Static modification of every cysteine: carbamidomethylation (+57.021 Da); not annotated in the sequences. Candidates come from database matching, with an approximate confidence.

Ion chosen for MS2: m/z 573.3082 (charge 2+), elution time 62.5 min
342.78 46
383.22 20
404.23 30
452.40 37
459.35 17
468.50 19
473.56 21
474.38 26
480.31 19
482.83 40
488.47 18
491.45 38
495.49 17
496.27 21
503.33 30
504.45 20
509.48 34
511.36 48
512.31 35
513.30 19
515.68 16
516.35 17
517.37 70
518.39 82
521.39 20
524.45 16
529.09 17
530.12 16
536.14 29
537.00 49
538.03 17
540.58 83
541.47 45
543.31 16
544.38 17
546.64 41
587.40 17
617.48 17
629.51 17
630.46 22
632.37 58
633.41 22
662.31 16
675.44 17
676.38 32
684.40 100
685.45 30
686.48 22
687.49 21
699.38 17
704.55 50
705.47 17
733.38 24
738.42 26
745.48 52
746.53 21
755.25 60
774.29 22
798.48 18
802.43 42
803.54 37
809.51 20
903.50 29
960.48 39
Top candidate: ELTN(+0.98)GILEAGK
Assignment confidence: 65%
Next best: none
Precursor neutral mass: 1144.602 Da
Assignments: 517.37 -> y5+, 802.43 -> y8+, 452.40 -> y9++, 404.23 -> y4+, 903.50 -> y9+, 630.46 -> y6+, 629.51 -> b6+, 516.35 -> b5+, 459.35 -> b4+

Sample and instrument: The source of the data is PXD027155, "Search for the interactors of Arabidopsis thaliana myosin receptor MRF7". Sample from Arabidopsis thaliana. Experimental condition: strain: Col-0; material: whole seedlings; genotype: overexpression of GFP-ΔMRF7 (lacking DUF593); treatment: GFP-Trap pull-down; time: 2 weeks; medium: half-strength MS agar; extract: GFP-Trap co-immunoprecipitate, in-gel trypsin digest. The sample was digested using trypsin. Acquired on LTQ Orbitrap Velos with CID. Fragments were measured at unit resolution, so match them within 0.5 m/z.